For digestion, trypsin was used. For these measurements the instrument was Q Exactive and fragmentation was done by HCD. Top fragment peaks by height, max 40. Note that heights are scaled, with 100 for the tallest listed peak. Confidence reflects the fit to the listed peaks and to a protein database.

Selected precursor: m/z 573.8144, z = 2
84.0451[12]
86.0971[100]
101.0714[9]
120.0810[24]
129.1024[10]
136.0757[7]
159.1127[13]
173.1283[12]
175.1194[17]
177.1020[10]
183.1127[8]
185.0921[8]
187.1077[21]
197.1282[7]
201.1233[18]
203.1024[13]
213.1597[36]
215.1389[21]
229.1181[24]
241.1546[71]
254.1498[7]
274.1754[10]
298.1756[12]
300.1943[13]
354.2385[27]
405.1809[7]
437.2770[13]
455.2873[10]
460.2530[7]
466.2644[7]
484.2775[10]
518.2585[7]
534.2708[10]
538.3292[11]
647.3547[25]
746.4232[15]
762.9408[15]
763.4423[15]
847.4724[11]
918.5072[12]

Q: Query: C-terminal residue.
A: Arginine (R)

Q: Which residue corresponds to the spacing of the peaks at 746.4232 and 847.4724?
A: Gap: 101.0492 | Match: threonine (T) | Residue mass: 101.0477

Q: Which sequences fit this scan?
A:
1. LDATVLEVMR: 99%

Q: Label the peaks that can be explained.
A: E-18 immonium (84.0451), L/I immonium (86.0971), y1 (175.1194), a2 (201.1233), b2 (229.1181), y4 (534.2708), y5 (647.3547), y6 (746.4232), y7 (847.4724), y8 (918.5072)

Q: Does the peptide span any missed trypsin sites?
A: Zero.

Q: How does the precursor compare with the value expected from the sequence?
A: The mass error is +2.4 ppm, as the calculated m/z is 573.8130.

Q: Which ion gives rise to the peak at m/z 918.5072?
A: m/z: 918.5072 | Ion: y8 | Description: the last 8 residues (ATVLEVMR), charge 1+